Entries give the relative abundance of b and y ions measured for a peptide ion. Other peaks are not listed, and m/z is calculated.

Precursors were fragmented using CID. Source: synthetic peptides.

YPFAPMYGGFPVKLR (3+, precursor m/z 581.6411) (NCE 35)
261.123 6 b2
288.203 1 y2
306.713 9 y5^2
408.192 4 b3
416.298 3 y3
437.269 3 y8^2
479.229 10 b4
515.366 3 y4
518.801 4 y9^2
612.419 15 y5
632.847 44 y11^2
668.366 32 y12^2
707.322 2 b6
728.360 1 b13^2
741.900 100 y13^2
790.426 21 y14^2
870.385 1 b7
873.531 3 y8
984.428 6 b9
1036.594 1 y9
1131.497 2 b10

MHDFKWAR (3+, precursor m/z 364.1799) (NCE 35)
175.119 4 y1
216.621 4 y3^2
246.156 7 y2
269.107 14 b2
280.669 4 y4^2
330.152 5 b5^2
354.203 100 y5^2
384.134 55 b3
411.716 16 y6^2
423.192 2 b6^2
432.235 38 y3
458.710 2 b7^2
480.246 38 y7^2
531.202 5 b4
560.330 2 y4
659.297 2 b5
707.399 1 y5

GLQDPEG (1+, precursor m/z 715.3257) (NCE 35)
299.171 2 b3
302.135 100 y3
414.198 26 b4
417.162 41 y4
511.251 9 b5
545.220 24 y5
640.294 42 b6

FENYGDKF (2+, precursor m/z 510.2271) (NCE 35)
166.086 12 y1
277.118 45 b2
294.181 9 y2
372.172 1 y6^2
391.161 14 b3
409.208 5 y3
427.688 7 b7^2
436.693 5 y7^2
466.230 33 y4
554.225 9 b4
611.246 4 b5
629.293 23 y5
726.273 17 b6
743.336 100 y6
854.368 20 b7
872.378 9 y7

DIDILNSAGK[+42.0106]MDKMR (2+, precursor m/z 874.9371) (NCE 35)
306.159 6 y2
344.145 32 b3
434.254 36 y3
454.228 2 y7^2
457.229 23 b4
489.747 2 y8^2
533.263 4 y9^2
535.280 2 b10^2
549.281 11 y4
570.313 12 b5
590.284 16 y10^2
600.800 1 b11^2
646.826 20 y11^2
658.314 2 b12^2
680.322 25 y5
684.356 7 b6
703.368 83 y12^2
722.361 1 b13^2
760.882 51 y13^2
771.388 11 b7
787.881 2 b14^2
817.424 55 y14^2
842.425 29 b8
850.427 19 y6
899.447 3 b9
907.449 69 y7
978.486 42 y8
1065.518 65 y9
1069.552 6 b10
1179.561 100 y10
1200.593 2 b11
1292.645 52 y11
1315.620 6 b12
1405.729 4 y12
1443.715 1 b13
1520.756 4 y13
1574.755 9 b14

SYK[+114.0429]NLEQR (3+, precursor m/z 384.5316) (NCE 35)
175.119 3 y1
216.614 2 y3^2
247.124 5 b3^2
251.103 26 b2
273.156 27 y4^2
303.178 73 y2
304.145 20 b4^2
330.177 10 y5^2
360.687 61 b5^2
425.209 22 b6^2
432.220 100 y3
451.246 87 y6^2
489.238 3 b7^2
493.241 9 b3
532.778 5 y7^2
545.304 11 y4
607.283 11 b4
659.347 3 y5
720.367 4 b5

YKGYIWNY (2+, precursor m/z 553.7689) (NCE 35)
182.081 39 y1
292.166 33 b2
296.124 42 y2
313.171 2 b5^2
349.187 3 b3
406.211 8 b6^2
463.232 45 b7^2
472.237 18 y7^2
482.203 81 y3
512.250 44 b4
595.287 38 y4
625.334 100 b5
758.351 3 y5
811.414 74 b6
815.372 33 y6
925.457 93 b7
943.467 4 y7

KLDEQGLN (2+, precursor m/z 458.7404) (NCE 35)
133.061 12 y1
242.186 5 b2
246.145 3 y2
303.166 8 y3
357.213 7 b3
392.714 7 b7^2
431.225 15 y4
486.256 12 b4
560.267 4 y5
614.314 16 b5
671.336 7 b6
675.294 6 y6
784.420 100 b7

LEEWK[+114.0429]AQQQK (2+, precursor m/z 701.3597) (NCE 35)
243.134 12 b2
275.171 5 y2
372.177 14 b3
403.230 11 y3
422.735 4 y6^2
500.248 3 b7^2
515.775 26 y7^2
531.289 26 y4
558.256 20 b4
580.296 30 y8^2
602.326 100 y5
628.307 4 b9^2
644.818 35 y9^2
800.394 40 b5
844.464 46 y6
871.431 21 b6
999.489 20 b7
1030.543 26 y7
1127.548 13 b8
1159.585 14 y8
1255.607 12 b9

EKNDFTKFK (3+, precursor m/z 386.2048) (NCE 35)
129.576 17 b2^2
147.113 7 y1
262.166 7 y4^2
294.181 23 y2
335.700 100 y5^2
368.169 50 b6^2
393.213 3 y6^2
422.276 13 y3
450.235 37 y7^2
487.215 17 b4
505.751 87 b8^2
514.282 10 y8^2
523.324 37 y4